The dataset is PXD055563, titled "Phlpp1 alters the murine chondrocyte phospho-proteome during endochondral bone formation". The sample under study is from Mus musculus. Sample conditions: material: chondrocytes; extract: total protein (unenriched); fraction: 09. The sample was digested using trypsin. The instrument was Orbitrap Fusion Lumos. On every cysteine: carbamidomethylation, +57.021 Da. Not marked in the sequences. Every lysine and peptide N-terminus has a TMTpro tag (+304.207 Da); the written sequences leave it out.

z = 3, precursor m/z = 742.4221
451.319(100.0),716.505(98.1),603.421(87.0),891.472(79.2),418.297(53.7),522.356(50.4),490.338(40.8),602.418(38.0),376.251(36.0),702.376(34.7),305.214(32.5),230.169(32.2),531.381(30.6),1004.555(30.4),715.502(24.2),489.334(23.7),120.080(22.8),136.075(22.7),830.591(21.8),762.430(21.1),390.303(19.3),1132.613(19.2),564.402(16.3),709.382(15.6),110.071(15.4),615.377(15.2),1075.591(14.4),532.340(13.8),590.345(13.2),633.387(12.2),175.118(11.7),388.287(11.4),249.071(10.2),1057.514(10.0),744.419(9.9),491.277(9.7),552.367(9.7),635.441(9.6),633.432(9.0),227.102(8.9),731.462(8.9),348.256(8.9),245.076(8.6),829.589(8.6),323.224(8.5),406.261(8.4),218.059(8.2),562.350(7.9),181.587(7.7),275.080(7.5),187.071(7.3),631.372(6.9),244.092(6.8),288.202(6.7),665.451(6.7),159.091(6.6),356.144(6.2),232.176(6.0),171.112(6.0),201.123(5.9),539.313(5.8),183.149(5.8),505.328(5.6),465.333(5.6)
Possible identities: {"NLTEELAGLDETIAK": 0.98}
Molecular formula: C85[13C]14H167N19[15N]4O33
Theoretical neutral mass: 2224.2448 Da
Mass error: -0.1 ppm
Cleavages seen: 10 of 14
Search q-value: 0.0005
Protein: Myosin-3 (Myh3, P13541)
Residues: 978-992
Measured neutral mass: 2224.244 Da
Order not shown by the fragments: N1-L2, L9-T12
Peak assignments: 305.21 -> whole tag, 451.32 -> y1, 505.33 -> y2-NH3, 522.36 -> y2, 532.34 -> b2, 615.38 -> b3-H2O, 633.39 -> b3, 635.44 -> y3, 744.42 -> b4-H2O, 762.43 -> b4, 891.47 -> b5, 1004.56 -> b6, 1075.59 -> b7, 1132.61 -> b8